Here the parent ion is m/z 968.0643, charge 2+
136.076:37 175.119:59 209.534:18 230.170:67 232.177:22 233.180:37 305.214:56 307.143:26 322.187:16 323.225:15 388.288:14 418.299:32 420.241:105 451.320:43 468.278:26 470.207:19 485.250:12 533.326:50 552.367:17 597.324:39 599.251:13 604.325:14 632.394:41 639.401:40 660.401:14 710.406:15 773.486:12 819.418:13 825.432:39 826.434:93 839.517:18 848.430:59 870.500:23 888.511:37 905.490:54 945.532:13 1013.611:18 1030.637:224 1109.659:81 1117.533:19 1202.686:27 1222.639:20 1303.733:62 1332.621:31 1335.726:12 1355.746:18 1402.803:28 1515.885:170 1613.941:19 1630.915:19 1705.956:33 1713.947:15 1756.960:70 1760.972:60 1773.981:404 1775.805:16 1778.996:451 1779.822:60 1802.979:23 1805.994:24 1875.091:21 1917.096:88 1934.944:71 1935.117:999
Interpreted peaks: y1 = 175.119, y2 = 322.187, y3 = 485.250, y5 = 1030.637, y7 = 1202.686, y8 = 1303.733, y9 = 1402.803, y10 = 1515.885, b1 = 420.241, b2 = 533.326, b3 = 632.394, b6 = 905.490, b9 = 1613.941, y5-NH3 = 1013.611, b7-H2O^2+ = 660.401, p = 1935.117, imm(Y) = 136.076, cleaved tag = 305.214
Interpretation: [TMTpro]-DLVTGDK[TMTpro]LYFR
Assignment confidence: very high
Lower-ranked matches: n/a
Modifications: a TMTpro tag on the N-terminus and a TMTpro tag on K7 | Formula: C77[13C]14H145N17[15N]4O24 | Error: +0.9 ppm | Cleavages seen: 8 of 10 | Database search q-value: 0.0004 | Observed mass: 1934.114 Da | Order not shown by the fragments: G5-D6, K7-L8

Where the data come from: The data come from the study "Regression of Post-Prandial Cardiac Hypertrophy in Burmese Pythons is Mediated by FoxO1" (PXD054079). The sample originates from Python bivittatus. Conditions of this sample: material: heart ventricle tissue; mixed: pooled feeding timepoints (TMT multiplex). The proteins were cleaved with trypsin. The instrument used was Q Exactive HF-X. These are deconvoluted peaks, so an ion of higher charge, the precursor included, can appear at its 1+ m/z.